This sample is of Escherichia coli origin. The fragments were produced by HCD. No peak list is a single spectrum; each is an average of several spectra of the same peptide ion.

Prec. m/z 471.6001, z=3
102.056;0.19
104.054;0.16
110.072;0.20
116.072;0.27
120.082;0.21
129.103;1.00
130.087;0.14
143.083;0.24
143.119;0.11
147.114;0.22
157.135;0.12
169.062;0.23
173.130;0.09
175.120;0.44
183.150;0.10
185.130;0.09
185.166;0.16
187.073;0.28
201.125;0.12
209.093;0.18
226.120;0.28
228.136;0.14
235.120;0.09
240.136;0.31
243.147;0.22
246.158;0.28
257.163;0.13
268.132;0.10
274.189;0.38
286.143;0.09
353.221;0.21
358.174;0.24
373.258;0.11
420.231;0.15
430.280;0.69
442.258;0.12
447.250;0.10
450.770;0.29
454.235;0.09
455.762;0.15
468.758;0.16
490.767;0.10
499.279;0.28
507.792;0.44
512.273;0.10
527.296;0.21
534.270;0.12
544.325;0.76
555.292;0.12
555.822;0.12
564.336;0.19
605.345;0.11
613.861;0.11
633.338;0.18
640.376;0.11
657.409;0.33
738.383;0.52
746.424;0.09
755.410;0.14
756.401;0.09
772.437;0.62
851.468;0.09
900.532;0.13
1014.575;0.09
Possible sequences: {"EGVINKDINGVVR": "confident, 99%"}
Mods: none
Chemical formula: C60H105N19O20
Explained intensity: 56%
Cleavages seen: 11 of 12
Protein: Ferrienterobactin receptor (fepA, P05825)
Location: 248-260
Organism: Escherichia coli
Order not shown by the fragments: E1-G2
Assigned peaks: y1 = 175.120, y2 = 274.189, y3 = 373.258, y4 = 430.280, y5 = 544.325, y6 = 657.409, y7 = 772.437, y8 = 900.532, y8++ = 450.770, y9 = 1014.575, y9++ = 507.792, y10++ = 564.336, b2 = 187.073, b3 = 286.143, b7 = 756.401, y2-NH3 = 257.163, y5-NH3 = 527.296, y6-NH3 = 640.376, y7-NH3 = 755.410, y8-NH3++ = 442.258, y9-NH3++ = 499.279, y10-NH3++ = 555.822, b2-H2O = 169.062, b3-H2O = 268.132, b7-H2O = 738.383, b8-H2O = 851.468, a1 = 102.056, int. IN = 228.136, int. NK = 243.147, int. NKD = 358.174